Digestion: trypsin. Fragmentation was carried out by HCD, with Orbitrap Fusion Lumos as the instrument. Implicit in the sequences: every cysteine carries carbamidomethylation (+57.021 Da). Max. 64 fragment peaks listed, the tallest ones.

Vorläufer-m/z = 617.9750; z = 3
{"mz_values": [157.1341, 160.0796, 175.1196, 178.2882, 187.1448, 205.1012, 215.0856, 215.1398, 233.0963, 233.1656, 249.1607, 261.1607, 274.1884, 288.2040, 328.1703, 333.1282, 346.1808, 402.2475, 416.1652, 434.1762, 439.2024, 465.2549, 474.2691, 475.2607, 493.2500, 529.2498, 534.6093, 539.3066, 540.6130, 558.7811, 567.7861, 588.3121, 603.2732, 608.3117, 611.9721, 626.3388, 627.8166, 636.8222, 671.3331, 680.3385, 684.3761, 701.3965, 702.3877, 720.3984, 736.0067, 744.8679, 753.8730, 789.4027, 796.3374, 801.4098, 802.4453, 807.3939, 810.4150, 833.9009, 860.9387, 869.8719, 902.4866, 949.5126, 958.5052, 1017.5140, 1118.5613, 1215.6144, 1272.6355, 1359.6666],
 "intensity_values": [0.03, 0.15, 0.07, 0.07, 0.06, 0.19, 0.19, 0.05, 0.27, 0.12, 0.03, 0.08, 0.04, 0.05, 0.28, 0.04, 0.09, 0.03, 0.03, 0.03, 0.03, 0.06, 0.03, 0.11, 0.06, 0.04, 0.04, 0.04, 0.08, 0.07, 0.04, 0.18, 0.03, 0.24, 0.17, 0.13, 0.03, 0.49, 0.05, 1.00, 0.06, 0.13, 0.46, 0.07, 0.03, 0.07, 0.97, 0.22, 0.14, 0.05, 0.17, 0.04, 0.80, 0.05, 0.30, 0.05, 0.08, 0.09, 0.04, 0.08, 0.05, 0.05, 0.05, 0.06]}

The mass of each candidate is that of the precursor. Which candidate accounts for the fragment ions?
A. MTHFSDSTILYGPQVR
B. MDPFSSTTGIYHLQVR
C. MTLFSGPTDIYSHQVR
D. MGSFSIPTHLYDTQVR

Answer: C

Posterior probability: 0.99
Assignments:
175.1196	y1
187.1448	internal-TL-28
205.1012	a2
215.0856	b2-18
215.1398	internal-TL
233.0963	b2
233.1656	internal-LF-28
261.1607	internal-LF
274.1884	y2
328.1703	b3-18
346.1808	b3
402.2475	y3
465.2549	a4
493.2500	b4
539.3066	y4
540.6130	y14^3
608.3117	y10^2
611.9721	p-18^3
626.3388	y5
627.8166	y11-18^2
636.8222	y11^2
671.3331	y12-18^2
680.3385	y12^2
744.8679	y13-18^2
753.8730	y13^2
789.4027	y6
801.4098	y14-18^2
810.4150	y14^2
860.9387	y15^2
902.4866	y7
1017.5140	y8
1118.5613	y9
1215.6144	y10
1272.6355	y11
1359.6666	y12